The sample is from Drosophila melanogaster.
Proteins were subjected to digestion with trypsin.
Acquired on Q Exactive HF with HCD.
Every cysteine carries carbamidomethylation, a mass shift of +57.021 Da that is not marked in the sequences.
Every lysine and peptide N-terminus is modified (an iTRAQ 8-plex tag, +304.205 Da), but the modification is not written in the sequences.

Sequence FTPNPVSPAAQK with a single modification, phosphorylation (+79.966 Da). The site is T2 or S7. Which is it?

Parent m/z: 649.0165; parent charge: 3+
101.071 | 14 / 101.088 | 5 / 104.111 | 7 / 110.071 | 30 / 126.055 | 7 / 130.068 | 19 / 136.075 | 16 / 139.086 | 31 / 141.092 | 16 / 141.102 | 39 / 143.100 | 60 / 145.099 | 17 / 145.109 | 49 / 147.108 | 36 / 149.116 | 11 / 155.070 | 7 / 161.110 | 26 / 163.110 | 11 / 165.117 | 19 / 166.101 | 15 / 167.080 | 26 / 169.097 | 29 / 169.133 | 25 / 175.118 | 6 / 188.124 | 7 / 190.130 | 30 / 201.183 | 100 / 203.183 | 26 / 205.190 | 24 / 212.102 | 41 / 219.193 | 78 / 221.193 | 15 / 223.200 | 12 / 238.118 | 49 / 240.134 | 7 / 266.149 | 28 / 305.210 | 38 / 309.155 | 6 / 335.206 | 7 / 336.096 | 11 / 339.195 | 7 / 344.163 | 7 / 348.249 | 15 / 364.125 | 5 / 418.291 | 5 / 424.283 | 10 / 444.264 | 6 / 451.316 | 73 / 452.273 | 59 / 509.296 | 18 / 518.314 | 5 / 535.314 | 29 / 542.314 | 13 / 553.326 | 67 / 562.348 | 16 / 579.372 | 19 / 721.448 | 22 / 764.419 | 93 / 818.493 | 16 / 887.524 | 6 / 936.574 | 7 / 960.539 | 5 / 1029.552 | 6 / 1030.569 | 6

S7 is the modified position, so the peptide reads FTPNPVS(ph)PAAQK. It is S7, and not T2, that fits b2 at 553.326, b4 at 764.419 and b6 at 960.539.

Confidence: confident
Fragment ions:
- 451.316: y1
- 579.372: y2
- 721.448: y4
- 818.493: y5
- 452.273: b1
- 553.326: b2
- 764.419: b4
- 960.539: b6
- 562.348: y2-17
- 887.524: y6-98
- 444.264: y6-98(2+)
- 535.314: b2-18
- 1029.552: b7-98
- 424.283: a1
- 240.134: PAA internal
- 309.155: PNP internal
- 336.096: S(ph)PA internal
- 364.125: PVS(ph) internal
- 101.071: immonium Q
- 305.210: intact tag